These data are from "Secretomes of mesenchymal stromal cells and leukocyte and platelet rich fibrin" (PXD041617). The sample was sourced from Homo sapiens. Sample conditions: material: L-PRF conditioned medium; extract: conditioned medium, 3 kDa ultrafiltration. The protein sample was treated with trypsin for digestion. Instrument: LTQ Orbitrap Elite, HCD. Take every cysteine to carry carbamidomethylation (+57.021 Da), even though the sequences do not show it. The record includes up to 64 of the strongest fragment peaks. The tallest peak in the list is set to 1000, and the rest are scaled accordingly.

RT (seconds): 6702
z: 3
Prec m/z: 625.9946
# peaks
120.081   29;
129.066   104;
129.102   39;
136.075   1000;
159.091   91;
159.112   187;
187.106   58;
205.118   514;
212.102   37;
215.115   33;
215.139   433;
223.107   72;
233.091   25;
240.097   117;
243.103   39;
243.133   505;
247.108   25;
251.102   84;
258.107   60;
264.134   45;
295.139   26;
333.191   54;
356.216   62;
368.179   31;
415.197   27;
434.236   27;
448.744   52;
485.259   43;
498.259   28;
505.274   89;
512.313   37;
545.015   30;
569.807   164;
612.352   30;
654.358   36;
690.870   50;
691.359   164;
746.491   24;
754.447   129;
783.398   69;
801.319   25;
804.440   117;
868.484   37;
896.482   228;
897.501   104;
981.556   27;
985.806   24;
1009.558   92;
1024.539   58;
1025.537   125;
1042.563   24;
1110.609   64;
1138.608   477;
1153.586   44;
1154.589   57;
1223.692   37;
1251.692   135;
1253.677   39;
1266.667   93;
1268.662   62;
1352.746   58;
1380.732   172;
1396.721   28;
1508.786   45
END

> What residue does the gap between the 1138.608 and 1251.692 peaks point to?
They sit 113.084 apart, and that matches leucine or isoleucine (L/I) (residue mass 113.084).

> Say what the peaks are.
136.075  Y immonium
187.106  y(2)-H2O
205.118  y(2)
215.139  a(2)
223.107  internal YS-CO
233.091  internal YS-H2O
240.097  internal EQ-H2O
243.133  b(2)
251.102  internal YS
258.107  internal EQ
356.216  b(3)
368.179  y(3)
485.259  b(4)
569.807  b(10)++
690.870  b(12)++
754.447  b(6)
1009.558  b(9)
1110.609  a(10)
1138.608  b(10)
1223.692  a(11)
1251.692  b(11)
1352.746  a(12)
1380.732  b(12)
1508.786  b(13)

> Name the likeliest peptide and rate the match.
* LELELRPTGEIEQYSV: secure, 99%

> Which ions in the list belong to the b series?
b2, b3, b4, b6, b9, b10, b11, b12 and b13.

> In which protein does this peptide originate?
Apolipoprotein B-100 (APOB, P04114), residues 1001 to 1016.

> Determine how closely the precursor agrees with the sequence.
The m/z calculates to 625.9948, so the error is -0.3 ppm.